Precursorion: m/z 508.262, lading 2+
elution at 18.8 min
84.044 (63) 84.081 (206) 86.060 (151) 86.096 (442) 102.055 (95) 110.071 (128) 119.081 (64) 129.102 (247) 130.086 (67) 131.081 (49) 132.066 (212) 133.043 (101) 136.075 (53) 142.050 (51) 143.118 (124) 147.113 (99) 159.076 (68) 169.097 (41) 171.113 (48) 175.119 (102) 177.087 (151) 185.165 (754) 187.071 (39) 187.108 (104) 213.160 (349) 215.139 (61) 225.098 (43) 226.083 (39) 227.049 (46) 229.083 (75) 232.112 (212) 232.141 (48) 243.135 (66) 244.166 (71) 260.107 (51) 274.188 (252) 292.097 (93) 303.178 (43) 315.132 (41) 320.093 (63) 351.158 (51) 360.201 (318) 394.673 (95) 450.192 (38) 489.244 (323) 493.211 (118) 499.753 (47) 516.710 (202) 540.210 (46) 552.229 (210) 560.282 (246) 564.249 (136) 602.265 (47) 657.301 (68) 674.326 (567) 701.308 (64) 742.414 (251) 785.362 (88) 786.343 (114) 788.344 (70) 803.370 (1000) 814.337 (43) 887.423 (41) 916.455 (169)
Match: VLENAE(+57.02)GAR
Chance of being right: 0.45
Runners-up: none found
Neutral mass: 1014.509 Da
Ion assignments: 84.044 imm E-H2O, 86.096 imm L/I, 102.055 imm E, 175.119 y1, 185.165 a2, 213.160 b2, 215.139 LE-CO internal, 243.135 LE internal, 303.178 y3, 315.132 ENA internal, 489.244 y4, 499.753 parent-NH3^2, 560.282 y5, 657.301 y6-NH3, 674.326 y6, 785.362 y7-H2O, 786.343 y7-NH3, 803.370 y7, 916.455 y8

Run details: This one is from Mus musculus. Experimental condition: material: keratinocytes; genotype: Cre-inducible TurboID-MAP3K1 transgenic. Protease used: trypsin. Instrument used: Orbitrap Eclipse. Fragmentation used: HCD.